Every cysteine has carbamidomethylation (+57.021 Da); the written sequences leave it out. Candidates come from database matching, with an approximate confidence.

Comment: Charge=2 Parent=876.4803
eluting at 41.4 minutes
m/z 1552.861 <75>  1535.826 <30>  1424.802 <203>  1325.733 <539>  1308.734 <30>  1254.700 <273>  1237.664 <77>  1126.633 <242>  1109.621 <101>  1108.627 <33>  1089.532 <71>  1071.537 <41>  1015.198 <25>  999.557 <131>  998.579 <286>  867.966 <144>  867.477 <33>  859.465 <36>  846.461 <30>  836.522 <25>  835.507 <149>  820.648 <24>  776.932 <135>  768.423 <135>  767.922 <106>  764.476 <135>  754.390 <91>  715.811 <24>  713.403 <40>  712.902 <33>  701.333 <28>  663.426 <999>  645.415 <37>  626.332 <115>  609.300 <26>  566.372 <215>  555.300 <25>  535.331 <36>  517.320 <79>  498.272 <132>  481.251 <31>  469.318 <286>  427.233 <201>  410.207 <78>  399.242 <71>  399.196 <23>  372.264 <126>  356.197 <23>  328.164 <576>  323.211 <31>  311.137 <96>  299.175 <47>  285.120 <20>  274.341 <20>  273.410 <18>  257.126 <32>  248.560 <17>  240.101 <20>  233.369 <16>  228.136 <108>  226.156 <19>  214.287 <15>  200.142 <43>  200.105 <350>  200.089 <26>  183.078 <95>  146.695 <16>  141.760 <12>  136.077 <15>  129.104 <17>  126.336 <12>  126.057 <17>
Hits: {"AQQVAQQYATPPPPKK": "confident"}
Modified residues: none | Elemental formula: C79H126N22O23 | Theoretical neutral mass: 1750.9366 Da | Mass error: +5.4 ppm | Explained intensity: 89% | Protein: RING1 and YY1-binding protein (RYBP, Q8N488) | Protein positions: 63-78 | Organism: Homo sapiens | Measured neutral mass: 1750.946 Da | Residues the ladder does not order: A1-Q2, P14-K16
Assignments: 663.426 [y6] | 328.164 [b3] | 1325.733 [y12] | 200.105 [b2] | 469.318 [y4] | 998.579 [y9] | 1254.700 [y11] | 1126.633 [y10] | 566.372 [y5] | 1424.802 [y13] | 427.233 [b4] | 835.507 [y8] | 867.966 [precursor-NH3++] | 764.476 [y7] | 768.423 [y14-NH3++] | 776.932 [y14++] | 498.272 [b5] | 372.264 [y3] | 626.332 [b6] | 228.136 [QV internal] | 767.922 [y14-H2O++] | 311.137 [b3-NH3] | 183.078 [b2-NH3] | 754.390 [b7] | 517.320 [PPPPK internal] | 410.207 [b4-NH3] | 1237.664 [y11-NH3] | 1552.861 [y14] | 399.242 [a4] | 1089.532 [b10] | 299.175 [QVA internal] | 200.142 [QV-CO internal] | 1071.537 [b10-H2O] | 713.403 [y13++ isotope] | 1108.627 [y10-H2O] | 867.477 [precursor-H2O++] | 712.902 [y13++] | 257.126 [QQ internal] | 323.211 [PPK internal] | 1535.826 [y14-NH3] | 609.300 [b6-NH3] | 356.197 [QQV internal] | 226.156 [PK internal] | 129.104 [y1-H2O] | 136.077 [immonium Y]

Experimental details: Sample origin: Homo sapiens. Fragmentation = HCD.